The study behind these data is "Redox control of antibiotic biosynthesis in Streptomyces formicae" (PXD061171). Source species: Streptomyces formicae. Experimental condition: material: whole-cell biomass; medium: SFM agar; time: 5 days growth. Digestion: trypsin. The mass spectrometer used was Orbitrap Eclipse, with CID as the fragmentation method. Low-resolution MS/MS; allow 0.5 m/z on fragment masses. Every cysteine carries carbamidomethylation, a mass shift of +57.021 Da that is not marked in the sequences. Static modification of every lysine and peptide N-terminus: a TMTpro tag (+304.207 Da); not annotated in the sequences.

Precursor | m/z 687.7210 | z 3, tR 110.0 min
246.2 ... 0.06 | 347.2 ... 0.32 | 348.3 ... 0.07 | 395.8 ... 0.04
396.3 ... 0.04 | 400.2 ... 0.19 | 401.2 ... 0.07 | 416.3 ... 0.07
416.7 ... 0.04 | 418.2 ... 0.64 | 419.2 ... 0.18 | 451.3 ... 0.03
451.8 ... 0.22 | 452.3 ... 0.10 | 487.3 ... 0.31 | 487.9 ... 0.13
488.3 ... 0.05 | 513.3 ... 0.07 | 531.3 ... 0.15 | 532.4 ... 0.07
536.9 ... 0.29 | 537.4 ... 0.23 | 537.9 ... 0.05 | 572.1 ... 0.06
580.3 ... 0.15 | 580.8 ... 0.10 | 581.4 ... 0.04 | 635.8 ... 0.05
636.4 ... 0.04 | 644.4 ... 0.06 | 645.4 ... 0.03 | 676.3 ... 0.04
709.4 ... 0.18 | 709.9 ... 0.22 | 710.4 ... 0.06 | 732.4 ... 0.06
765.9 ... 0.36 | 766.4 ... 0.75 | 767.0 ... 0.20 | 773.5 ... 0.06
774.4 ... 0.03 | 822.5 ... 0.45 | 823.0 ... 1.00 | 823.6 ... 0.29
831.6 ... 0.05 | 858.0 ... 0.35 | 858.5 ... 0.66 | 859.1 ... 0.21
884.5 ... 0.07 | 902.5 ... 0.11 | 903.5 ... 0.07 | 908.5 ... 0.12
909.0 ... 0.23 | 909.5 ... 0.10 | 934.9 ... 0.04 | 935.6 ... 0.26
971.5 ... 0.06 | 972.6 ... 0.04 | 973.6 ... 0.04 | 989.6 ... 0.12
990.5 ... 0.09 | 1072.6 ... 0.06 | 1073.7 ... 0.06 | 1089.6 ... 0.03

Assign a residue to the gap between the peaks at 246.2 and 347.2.
They sit 101.0 apart, and that matches threonine (T) (residue mass 101.0).

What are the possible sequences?
GIDAAVAAVSEELLATAR
Confidence: 99%

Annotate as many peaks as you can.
[(246.2, "y(2)"), (347.2, "y(3)"), (418.2, "y(4)"), (531.3, "y(5)"), (644.4, "y(6)"), (773.5, "y(7)"), (989.6, "y(9)"), (732.4, "b(5)"), (831.6, "b(6)"), (1072.6, "b(9)"), (536.9, "b(9)(2+)"), (709.4, "b(12)(2+)"), (766.4, "b(13)(2+)"), (822.5, "b(14)(2+)"), (858.0, "b(15)(2+)"), (909.0, "b(16)(2+)"), (400.2, "y(4)-H2O"), (513.3, "y(5)-H2O"), (451.8, "y(8)(2+) or b(7)(2+)"), (580.3, "y(11)(2+) or b(10)(2+)"), (902.5, "y(8) or b(7)"), (419.2, "y(4) iso1"), (532.4, "y(5) iso1"), (645.4, "y(6) iso1"), (774.4, "y(7) iso1"), (990.5, "y(9) iso1")]

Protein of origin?
Chaperonin GroEL (groEL, A0A291QDT9), residues 118 to 135.

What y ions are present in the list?
y2, y3, y4, y5, y6, y7 and y9.

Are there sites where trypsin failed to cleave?
Count: 0.

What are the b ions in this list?
b5, b6, b9, b12, b13, b14, b15 and b16.